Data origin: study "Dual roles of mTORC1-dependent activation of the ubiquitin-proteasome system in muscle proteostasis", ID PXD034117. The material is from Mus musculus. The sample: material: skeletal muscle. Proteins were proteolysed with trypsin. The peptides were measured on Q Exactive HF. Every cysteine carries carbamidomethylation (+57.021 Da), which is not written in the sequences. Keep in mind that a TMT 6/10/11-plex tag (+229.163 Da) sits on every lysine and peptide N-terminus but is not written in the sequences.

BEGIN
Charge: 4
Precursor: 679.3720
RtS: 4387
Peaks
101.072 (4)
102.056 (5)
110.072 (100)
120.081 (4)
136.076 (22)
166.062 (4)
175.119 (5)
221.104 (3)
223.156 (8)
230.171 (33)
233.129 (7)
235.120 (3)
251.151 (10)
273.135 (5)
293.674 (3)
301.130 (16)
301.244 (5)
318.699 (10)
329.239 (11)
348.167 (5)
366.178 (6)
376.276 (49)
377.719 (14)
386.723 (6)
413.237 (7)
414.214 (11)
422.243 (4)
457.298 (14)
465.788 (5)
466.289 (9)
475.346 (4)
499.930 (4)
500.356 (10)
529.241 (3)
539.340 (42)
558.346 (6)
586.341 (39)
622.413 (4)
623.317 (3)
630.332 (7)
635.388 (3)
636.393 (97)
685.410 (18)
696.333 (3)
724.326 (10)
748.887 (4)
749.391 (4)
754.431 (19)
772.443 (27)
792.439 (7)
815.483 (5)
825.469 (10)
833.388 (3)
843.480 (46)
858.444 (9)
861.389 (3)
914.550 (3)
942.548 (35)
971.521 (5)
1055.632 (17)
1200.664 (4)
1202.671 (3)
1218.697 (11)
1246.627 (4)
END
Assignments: Imm-Q = 101.072, Imm-E = 102.056, Imm-H = 110.072, Imm-Y = 136.076, HL-CO internal = 223.156, cleaved tag = 230.171, HP internal = 235.120, HL internal = 251.151, YH-CO internal = 273.135, YH internal = 301.130, a(1) = 301.244, y(3)^2 = 318.699, b(1) = 329.239, HLD internal = 366.178, y(1) = 376.276, LYH internal = 414.214, b(2) = 457.298, YHLD internal = 529.241, y(2) = 539.340, a(3) = 558.346, b(3) = 586.341, y(3) = 636.393, b(4) = 685.410, y(10)^2 = 748.887, y(10)^2 M+1 = 749.391, b(5)-H2O = 754.431, b(5) = 772.443, b(12)^2 = 792.439, a(6) = 815.483, b(6)-H2O = 825.469, b(6) = 843.480, a(7) = 914.550, b(7) = 942.548, b(8) = 1055.632, b(9) = 1218.697, y(8) = 1246.627
Hits:
- VQEVSAVLYHLDQTEHPYK - 99%
PTMs: only the fixed ones | Elemental formula: C118[13C]8H194N28[15N]2O36 | Precursor mass error: +4.0 ppm | Explained intensity: 82% | Backbone bonds with an ion: 14 of 18 | Taxon: Mus musculus | Stretches of unproven order: H10-L11, Q13-H16